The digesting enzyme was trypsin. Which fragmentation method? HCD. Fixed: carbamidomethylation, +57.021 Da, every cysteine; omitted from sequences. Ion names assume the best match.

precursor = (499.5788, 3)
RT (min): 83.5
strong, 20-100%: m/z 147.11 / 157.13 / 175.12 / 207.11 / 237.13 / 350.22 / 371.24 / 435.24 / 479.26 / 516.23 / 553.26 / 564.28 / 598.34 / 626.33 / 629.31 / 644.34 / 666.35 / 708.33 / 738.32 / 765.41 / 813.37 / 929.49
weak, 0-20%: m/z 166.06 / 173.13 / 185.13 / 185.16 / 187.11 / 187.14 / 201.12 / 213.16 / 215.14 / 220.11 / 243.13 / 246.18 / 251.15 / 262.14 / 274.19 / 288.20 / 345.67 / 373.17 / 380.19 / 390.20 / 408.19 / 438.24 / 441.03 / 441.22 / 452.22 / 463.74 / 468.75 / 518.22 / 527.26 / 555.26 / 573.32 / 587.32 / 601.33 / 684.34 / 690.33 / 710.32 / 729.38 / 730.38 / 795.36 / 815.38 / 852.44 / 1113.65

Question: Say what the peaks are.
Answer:
- 175.12: y1
- 237.13: b2
- 288.20: y2
- 350.22: b3
- 371.24: y3-CH4SO
- 380.19: internal HLE
- 390.20: internal LEF
- 435.24: y3
- 479.26: b4
- 527.26: internal HLEF
- 564.28: y4
- 587.32: y5-CH4SO
- 598.34: a5
- 626.33: b5
- 644.34: y6-CH4SO
- 708.33: y6

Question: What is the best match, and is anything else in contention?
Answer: VHLEFYGSEM[+15.9949]IR [99%]
Likely co-fragmented peptide: FSVIDQYK [z=2] - y1 147.11, y3 438.24, y4 553.26, y5 666.35, y6 765.41, y7 852.44